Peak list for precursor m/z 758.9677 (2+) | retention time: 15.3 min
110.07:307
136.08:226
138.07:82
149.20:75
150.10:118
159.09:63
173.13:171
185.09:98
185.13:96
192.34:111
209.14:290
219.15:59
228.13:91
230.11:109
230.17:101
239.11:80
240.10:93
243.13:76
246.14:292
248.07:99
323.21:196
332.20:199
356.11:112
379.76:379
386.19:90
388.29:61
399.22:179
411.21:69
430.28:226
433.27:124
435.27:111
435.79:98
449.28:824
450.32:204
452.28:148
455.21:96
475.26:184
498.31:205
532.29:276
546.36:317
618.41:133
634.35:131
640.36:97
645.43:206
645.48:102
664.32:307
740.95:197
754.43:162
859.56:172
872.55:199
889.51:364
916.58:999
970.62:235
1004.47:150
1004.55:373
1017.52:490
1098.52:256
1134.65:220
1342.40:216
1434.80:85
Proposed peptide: (+304.21)-QIVLTGILEQV (firm, 99%)
Chemical formula: C63[13C]7H122N14[15N]2O20
Precursor mass error: +0.8 ppm
Matched intensity: 19%
Cleavages seen: 6 of 10
From protein: Vacuolar protein sorting-associated protein 35 (VPS35, Q96QK1)
Measured neutral mass: 1515.921 Da
Order not fixed by the main ion series: L4-T5, I7-E9, Q10-V11
Marked peaks:
246.14  y(2)
433.27  b(1)
546.36  b(2)
640.36  y(6)-H2O
645.43  b(3)
859.56  b(5)
916.58  b(6)

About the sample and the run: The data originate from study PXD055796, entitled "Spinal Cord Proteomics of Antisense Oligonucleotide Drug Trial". Sample origin: Homo sapiens. Experimental condition: run type: fraction series; material: spinal cord tissue; extract: high-pH reversed-phase peptide fraction; fraction: 05. Protease: trypsin. Setup: Orbitrap Astral, HCD.